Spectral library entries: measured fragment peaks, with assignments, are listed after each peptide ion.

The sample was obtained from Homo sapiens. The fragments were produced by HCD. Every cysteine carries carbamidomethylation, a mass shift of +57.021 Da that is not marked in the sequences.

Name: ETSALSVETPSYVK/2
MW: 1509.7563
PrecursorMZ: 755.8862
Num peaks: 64
120.081 5
136.076 12 Y immonium
140.071 6
147.113 9 y1
159.076 7 int. SA
181.097 5
185.092 11 int. PS
195.077 7
201.124 14 int. LS
203.103 8 a2
207.113 5
213.087 13 b2-18
228.134 5
229.118 5 int. VE
231.097 9 b2
242.113 6 int. TSA-18
246.181 7 y2
254.114 5
260.124 5 int. TSA
264.098 7
272.161 5 int. SAL
282.108 11
292.130 10
298.140 6
299.138 5
300.119 26 b3-18
318.128 7 b3
325.150 11
327.170 5
343.161 12
348.156 7 int. PSY
353.145 29
371.156 55 b4-18
389.166 17 b4
409.244 7 y3
447.224 6 int. PSYV
474.259 5 a5
484.241 14 b5-18
502.251 7 b5
539.247 6
553.260 8
571.274 7 b6-18
593.329 47 y5
694.377 29 y6
735.327 5
757.487 7
805.407 8 y7-18
806.079 7
806.410 11
823.419 40 y7
836.380 6
922.487 31 y8
923.479 17
924.498 6
971.490 6
991.512 5 y9-18
1009.520 100 y9
1034.438 6
1051.463 6
1122.605 27 y10
1193.639 8 y11
1280.676 11 y12
1281.662 8
1285.563 9
Estimated probability: 99%

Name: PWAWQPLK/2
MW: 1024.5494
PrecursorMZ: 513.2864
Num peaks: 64
110.072 5
120.082 14
125.072 43
129.103 28 y1-18
130.066 6
130.087 16 y1-17
134.045 5
134.994 4
136.077 14
143.119 11
147.114 28 y1
155.082 4
159.078 5
159.092 27 W immonium
171.114 5
171.150 7
175.120 10
183.115 6
183.150 14 int. PL-28
199.109 4
199.145 6
201.125 4
211.145 12 int. PL
226.120 6 int. QP
230.131 4 int. WA-28
240.136 13
244.167 4
251.123 10
256.146 58 a2
258.125 13 int. WA
260.198 15 y2
284.011 6
284.141 52 b2
284.193 8
312.194 8
315.145 11 int. WQ
321.166 6
335.164 8
339.241 5 y3-18
355.178 20 b3
357.252 100 y3
363.205 13 y6-17^2
374.209 4
381.216 43
386.184 9 int. AWQ
399.226 8
467.299 9 y4-18
468.286 14 y4-17
485.313 5 y4
488.309 4
541.258 5 b4
558.288 8
572.262 6 int. WAWQ
584.319 4
618.346 5
652.298 4 b5-17
669.318 24 b5
671.395 21 y5
683.389 4
716.441 5
729.383 4
742.430 83 y6
750.439 4
928.511 49 y7
Estimated probability: 99%

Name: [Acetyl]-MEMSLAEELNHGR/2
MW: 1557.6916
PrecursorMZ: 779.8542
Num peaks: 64
146.064 31 a1
173.129 7 int. SL-28
174.058 61 b1
175.119 7 y1
185.093 2
191.085 2 int. MS-28
200.103 3
201.069 2 int. MS-18
201.087 3 int. AE
201.124 6 int. SL
219.080 6 int. MS
232.140 16 y2
233.096 9 int. EM-28
243.080 3 int. EM-18
261.090 5 int. EM
262.151 2
272.161 3 int. SLA
303.101 92 b2
312.102 17
330.112 34 int. EMS-18
330.130 4 int. AEE
348.123 8 int. EMS
352.173 5 y3-17
369.199 17 y3
397.191 2
406.146 3 a3
415.201 3
427.709 2 y7^2
434.141 26 b3
449.191 2
463.227 6 y8^2
466.216 5 y4-17
483.242 18 y4
485.153 2
493.180 3 a4
503.163 45 b4-18
519.770 4 y9^2
521.173 20 b4
563.286 5 y10^2
579.302 3 y5-17
588.252 2
596.327 27 y5
616.247 11 b5-18
628.807 2 y11^2
634.258 3 b5
700.416 4
705.296 4 b6
707.359 4 y6-18
708.344 3 y6-17
725.369 35 y6
836.401 6 y7-18
837.389 5 y7-17
854.412 54 y7
907.439 3 y8-18
908.424 8 y8-17
925.449 100 y8
1021.511 3 y9-17
1038.533 37 y9
1107.551 7 y10-18
1108.544 10 y10-17
1125.565 75 y10
1238.596 4 y11-18
1256.604 21 y11
1385.648 8 y12
Estimated probability: 99%